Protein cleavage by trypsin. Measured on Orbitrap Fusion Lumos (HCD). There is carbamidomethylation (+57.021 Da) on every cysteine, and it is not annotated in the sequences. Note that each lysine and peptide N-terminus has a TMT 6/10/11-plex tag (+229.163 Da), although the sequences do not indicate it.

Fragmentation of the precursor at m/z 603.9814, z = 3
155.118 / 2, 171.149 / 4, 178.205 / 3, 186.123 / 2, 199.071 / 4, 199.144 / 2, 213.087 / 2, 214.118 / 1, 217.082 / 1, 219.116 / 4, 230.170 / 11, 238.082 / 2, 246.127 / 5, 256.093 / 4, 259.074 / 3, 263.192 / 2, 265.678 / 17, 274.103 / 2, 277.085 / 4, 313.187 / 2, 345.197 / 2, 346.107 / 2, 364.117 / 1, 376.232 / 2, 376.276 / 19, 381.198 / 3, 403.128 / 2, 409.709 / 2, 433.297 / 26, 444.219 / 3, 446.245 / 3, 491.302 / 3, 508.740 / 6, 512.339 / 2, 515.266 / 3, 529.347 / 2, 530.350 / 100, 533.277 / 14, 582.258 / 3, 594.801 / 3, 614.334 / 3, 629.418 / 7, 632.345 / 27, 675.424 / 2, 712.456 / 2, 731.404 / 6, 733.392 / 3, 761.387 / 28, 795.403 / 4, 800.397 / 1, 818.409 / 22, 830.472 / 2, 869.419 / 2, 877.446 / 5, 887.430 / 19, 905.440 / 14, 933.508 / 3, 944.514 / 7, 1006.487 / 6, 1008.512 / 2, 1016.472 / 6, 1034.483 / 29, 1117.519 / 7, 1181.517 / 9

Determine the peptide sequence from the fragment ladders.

For the precursor at m/z 603.9814 in charge state 3+, the neutral mass is 1808.922 Da.

y series, reading in from the C-terminus, initial value water plus a proton (19.018):
y1 376.276: +357.258 = K(+229.16)
y2 433.297: +57.021 = G
y3 530.350: +97.053 = P
y4 629.418: +99.068 = V
From the last y ion up to MH+: 1180.51 = residues left unassigned

b ladder, read from the N-terminal end, beginning with a proton (1.007):
b1 345.197: +344.190 = D with the terminal +229.16
b2 446.245: +101.048 = T
b3 533.277: +87.032 = S
b4 632.345: +99.068 = V
b5 761.387: +129.042 = E
b6 818.409: +57.022 = G
b7 905.440: +87.031 = S
b8 1034.483: +129.043 = E
b9 1181.517: +147.034 = M(+15.99)

This spectrum was matched to DTSVEGSEM[Oxidation]VPGK, which has a computed mass of 1808.923 Da.

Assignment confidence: very high
Labelled peaks: int SE-H2O (199.07) | int SE (217.08) | tag ion (230.17) | int EGS-H2O (256.09) | int EM[Oxidation]-H2O (259.07) | y3(2+) (265.68) | int EGS (274.10) | int EM[Oxidation] (277.09) | b1 (345.20) | int SEM[Oxidation]-H2O (346.11) | int SEM[Oxidation] (364.12) | y1 (376.28) | y2 (433.30) | b2 (446.25) | y3-H2O (512.34) | b3-H2O (515.27) | y3 (530.35) | b3 (533.28) | b4-H2O (614.33) | y4 (629.42) | b4 (632.35) | y5-CH4SO (712.46) | a5 (733.39) | b5 (761.39) | b6-H2O (800.40) | b6 (818.41) | a7 (877.45) | b7-H2O (887.43) | b7 (905.44) | a8 (1006.49) | b8-H2O (1016.47) | b8 (1034.48) | b9-CH4SO (1117.52) | b9 (1181.52)